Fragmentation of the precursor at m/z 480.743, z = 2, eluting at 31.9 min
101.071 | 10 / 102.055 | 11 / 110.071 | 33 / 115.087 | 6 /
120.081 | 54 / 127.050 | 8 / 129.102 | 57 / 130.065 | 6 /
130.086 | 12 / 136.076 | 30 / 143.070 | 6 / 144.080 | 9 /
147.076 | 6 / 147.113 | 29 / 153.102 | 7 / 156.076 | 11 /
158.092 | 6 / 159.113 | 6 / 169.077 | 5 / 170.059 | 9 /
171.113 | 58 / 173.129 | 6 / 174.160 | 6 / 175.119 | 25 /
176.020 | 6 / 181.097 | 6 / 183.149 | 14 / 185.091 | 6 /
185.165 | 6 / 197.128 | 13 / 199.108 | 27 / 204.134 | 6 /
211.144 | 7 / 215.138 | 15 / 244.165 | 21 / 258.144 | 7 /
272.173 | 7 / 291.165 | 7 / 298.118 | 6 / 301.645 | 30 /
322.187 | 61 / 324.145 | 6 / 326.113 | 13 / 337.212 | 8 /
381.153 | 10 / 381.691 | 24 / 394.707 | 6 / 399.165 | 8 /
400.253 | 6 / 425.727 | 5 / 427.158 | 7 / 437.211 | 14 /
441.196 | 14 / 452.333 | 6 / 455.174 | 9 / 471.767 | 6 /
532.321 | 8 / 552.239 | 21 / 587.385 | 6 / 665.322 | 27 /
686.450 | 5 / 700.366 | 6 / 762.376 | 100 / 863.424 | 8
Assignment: PTPLDDFR [confident, 99%]
Modified residues: none
Monoisotopic mass: 959.4712 Da
Intensity explained: 47%
Matched peaks: imm(F) (120.08), y1-17 (158.09), a2 (171.11), y1 (175.12), b2-18 (181.10), int PL-28 (183.15), b2 (199.11), int PL (211.14), y2 (322.19), y6^2 (381.69), y3 (437.21), int PLDD (441.20), y4 (552.24), y5 (665.32), y6 (762.38), y7 (863.42)

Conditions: The sample is from Xenopus laevis. Stage NF60 calvaria cleaned with collagenase/trypsin and dried, chondroitinase-treated, then extracted sequentially with 4 M guanidine (E1) and 0.5 M EDTA (E2). SP3 cleanup and trypsin digestion, reversed-phase nanoLC on UltiMate 3000 with Q Exactive HF-X, HCD. Experimental condition: material: calvaria bone (frontoparietal); time: stage NF60 (metamorphic tadpole). The protein sample was treated with trypsin for digestion. MS instrument: Q Exactive HF-X | fragmentation: HCD.